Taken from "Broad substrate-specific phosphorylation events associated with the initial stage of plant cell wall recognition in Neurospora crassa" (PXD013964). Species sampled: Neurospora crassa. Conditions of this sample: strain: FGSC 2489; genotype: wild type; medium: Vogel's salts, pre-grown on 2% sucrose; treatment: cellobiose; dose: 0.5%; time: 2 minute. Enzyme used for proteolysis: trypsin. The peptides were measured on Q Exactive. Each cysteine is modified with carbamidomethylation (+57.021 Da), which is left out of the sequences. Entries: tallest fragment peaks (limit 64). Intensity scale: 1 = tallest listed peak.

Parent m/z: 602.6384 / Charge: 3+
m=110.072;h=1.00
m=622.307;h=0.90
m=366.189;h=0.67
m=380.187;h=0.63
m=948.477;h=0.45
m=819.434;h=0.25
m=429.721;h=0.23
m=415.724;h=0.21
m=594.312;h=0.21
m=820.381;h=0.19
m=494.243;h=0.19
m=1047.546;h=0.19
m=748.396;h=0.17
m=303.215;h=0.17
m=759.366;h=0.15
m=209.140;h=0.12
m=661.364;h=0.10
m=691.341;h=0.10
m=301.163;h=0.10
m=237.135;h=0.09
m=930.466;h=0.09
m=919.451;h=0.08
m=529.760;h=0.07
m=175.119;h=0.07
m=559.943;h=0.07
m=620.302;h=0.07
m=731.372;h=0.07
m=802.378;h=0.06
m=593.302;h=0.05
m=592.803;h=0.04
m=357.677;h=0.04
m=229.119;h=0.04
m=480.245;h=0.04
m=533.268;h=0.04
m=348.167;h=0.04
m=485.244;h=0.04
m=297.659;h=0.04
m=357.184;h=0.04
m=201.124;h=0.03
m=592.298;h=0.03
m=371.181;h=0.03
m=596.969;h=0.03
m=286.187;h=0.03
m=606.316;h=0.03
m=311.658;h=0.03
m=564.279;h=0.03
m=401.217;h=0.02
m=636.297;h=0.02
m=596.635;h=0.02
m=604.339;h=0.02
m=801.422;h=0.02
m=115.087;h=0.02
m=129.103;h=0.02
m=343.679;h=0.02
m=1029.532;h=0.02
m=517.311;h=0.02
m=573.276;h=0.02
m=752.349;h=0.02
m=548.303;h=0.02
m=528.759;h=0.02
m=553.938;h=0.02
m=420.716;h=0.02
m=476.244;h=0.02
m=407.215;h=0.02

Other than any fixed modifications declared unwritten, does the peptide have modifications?
No, none.

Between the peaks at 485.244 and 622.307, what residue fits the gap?
Spacing 137.063 -> histidine (H), residue mass 137.059.

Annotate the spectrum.
110.072 → imm H
129.103 → y1-18
201.124 → internal VE-28
209.140 → internal HV-28
229.119 → internal VE
237.135 → internal HV
286.187 → y2-17
301.163 → b3
303.215 → y2
311.658 → b6(2+)
366.189 → y7-17(2+)
371.181 → b7-18(2+)
380.187 → b7(2+)
401.217 → y3-17
420.716 → b8-18(2+)
429.721 → b8(2+)
485.244 → b5
494.243 → b9(2+)
517.311 → y4
529.760 → b10(2+)
573.276 → b11(2+)
592.803 → y11(2+)
593.302 → y11(2+) iso1
594.312 → a6
596.635 → parent-18(3+)
596.969 → parent-17(3+)
604.339 → y5
622.307 → b6
636.297 → b13-18(2+)
661.364 → y6
731.372 → y7-17
748.396 → y7
752.349 → b15(2+)
759.366 → b7
801.422 → y8-18
819.434 → y8
930.466 → y9-18
948.477 → y9
1029.532 → y10-18
1047.546 → y10

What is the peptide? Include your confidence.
{"GSRPSHHVEASGSVDRK": 0.99}

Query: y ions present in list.
y2, y4, y5, y6, y7, y8, y9, y10 and y11.

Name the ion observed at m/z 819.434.
The annotation at m/z 819.434 is y8, which stands for the last 8 residues (ASGSVDRK), charge 1+.

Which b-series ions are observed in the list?
b3, b5, b6, b7, b8, b9, b10, b11 and b15.

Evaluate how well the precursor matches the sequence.
Theoretical m/z = 602.6382, thus error = +0.3 ppm.